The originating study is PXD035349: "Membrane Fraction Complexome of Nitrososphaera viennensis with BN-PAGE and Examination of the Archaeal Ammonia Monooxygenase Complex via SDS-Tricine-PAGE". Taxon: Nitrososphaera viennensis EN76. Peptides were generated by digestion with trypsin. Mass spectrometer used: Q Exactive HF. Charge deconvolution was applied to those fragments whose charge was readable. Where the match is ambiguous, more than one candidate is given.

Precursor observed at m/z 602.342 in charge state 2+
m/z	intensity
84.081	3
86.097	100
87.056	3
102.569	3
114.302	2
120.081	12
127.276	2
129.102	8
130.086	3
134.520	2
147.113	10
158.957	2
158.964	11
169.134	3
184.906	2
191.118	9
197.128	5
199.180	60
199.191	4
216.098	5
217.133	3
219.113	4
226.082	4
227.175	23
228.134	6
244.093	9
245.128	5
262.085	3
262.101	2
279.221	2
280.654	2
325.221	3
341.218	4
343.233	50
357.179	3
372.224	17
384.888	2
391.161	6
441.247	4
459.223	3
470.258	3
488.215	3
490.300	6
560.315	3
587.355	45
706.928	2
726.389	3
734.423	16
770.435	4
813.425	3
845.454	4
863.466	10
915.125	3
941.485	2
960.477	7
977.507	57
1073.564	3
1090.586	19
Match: ILNEFPFPVK
Confidence: 0.99
Formula: C60H90N12O14 | Calculated monoisotopic mass: 1202.6699 Da | Cleavages seen: 8 of 9 | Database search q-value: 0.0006 | From protein: Uncharacterized protein (NVIE_027290, A0A060HPE4) | Protein's organism: Nitrososphaera viennensis | Cleavage: one end was not made by the enzyme | Residues the ladder does not order: P8-V9
Labelled peaks: 86.097 = imm. L/I, 199.180 = a2, 977.507 = y8, 343.233 = y3, 587.355 = y5, 227.175 = b2, 1090.586 = y9, 734.423 = y6, 120.081 = imm. F, 147.113 = y1, 863.466 = y7, 244.093 = internal-NE, 129.102 = y1-H2O, 960.477 = y8-NH3, 391.161 = internal-NEF, 228.134 = internal-LN, 490.300 = y4, 197.128 = internal-PV, 216.098 = internal-NE-CO, 245.128 = internal-FP, 341.218 = b3, 441.247 = internal-PFPV, 226.082 = internal-NE-H2O, 845.454 = y7-H2O, 1073.564 = y9-NH3, 357.179 = internal-LNE, 84.081 = imm. K-NH3, 87.056 = imm. N, 130.086 = y1-NH3, 470.258 = b4, 169.134 = internal-PV-CO, 217.133 = internal-FP-CO, 488.215 = internal-NEFP, 325.221 = y3-H2O